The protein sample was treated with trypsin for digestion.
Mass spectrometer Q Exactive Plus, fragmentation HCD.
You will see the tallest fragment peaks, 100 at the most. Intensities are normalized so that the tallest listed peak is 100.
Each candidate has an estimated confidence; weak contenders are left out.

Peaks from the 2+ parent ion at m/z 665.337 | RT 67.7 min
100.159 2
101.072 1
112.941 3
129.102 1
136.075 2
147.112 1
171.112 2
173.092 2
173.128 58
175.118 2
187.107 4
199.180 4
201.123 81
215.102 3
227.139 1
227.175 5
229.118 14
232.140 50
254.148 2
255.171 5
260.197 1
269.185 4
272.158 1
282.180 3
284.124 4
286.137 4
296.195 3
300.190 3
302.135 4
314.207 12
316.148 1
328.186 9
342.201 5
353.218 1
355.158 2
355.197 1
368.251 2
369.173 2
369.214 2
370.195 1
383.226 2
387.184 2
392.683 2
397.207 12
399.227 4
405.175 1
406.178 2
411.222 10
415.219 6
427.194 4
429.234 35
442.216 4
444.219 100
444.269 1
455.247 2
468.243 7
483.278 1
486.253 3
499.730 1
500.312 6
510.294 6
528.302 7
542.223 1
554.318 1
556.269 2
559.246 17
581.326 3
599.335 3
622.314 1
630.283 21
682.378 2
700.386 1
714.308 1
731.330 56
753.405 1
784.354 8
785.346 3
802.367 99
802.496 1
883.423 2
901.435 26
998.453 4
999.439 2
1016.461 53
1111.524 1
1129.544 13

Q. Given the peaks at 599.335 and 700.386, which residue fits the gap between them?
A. Peak-to-peak difference 101.051; matches threonine (T), residue mass 101.048.

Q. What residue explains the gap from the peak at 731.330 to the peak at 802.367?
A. The difference is 71.037, which corresponds to alanine (A), residue mass 71.037.

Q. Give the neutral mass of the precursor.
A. The value is 1328.659 Da, the product of (m/z − 1.00728) and 2.

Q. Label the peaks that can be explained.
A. 444.219 -> y4 | 802.367 -> y8 | 201.123 -> b2 | 173.128 -> a2 | 731.330 -> y7 | 1016.461 -> y10 | 232.140 -> y2 | 429.234 -> b4 | 901.435 -> y9 | 630.283 -> y6 | 559.246 -> y5 | 229.118 -> internal ID | 1129.544 -> y11 | 314.207 -> b3 | 411.222 -> b4-H2O | 328.186 -> internal IDV | 784.354 -> y8-H2O | 528.302 -> b5 | 510.294 -> b5-H2O | 342.201 -> internal LID | 227.175 -> internal LI | 187.107 -> internal DV-CO | 199.180 -> internal LI-CO | 998.453 -> y10-H2O | 284.124 -> internal ADP | 286.137 -> internal DVA | 427.194 -> y4-NH3 | 442.216 -> y9-H2O++ | 599.335 -> b6 | 215.102 -> internal DV | 296.195 -> b3-H2O | 785.346 -> y8-NH3 | 581.326 -> b6-H2O | 175.118 -> y1 | 556.269 -> y11-H2O++ | 254.148 -> internal VAT-H2O | 883.423 -> y9-H2O | 392.683 -> y8-H2O++ | 999.439 -> y10-NH3 | 171.112 -> internal VA | 387.184 -> internal DVAT | 682.378 -> b7-H2O | 173.092 -> internal AT | 499.730 -> y10-H2O++ | 272.158 -> internal VAT | 542.223 -> y5-NH3 | 700.386 -> b7 | 714.308 -> y7-NH3

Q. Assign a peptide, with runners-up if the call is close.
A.
1. SLIDVATADPDGR 0.99

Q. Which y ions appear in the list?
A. y1, y2, y4, y5, y6, y7, y8, y9, y10 and y11.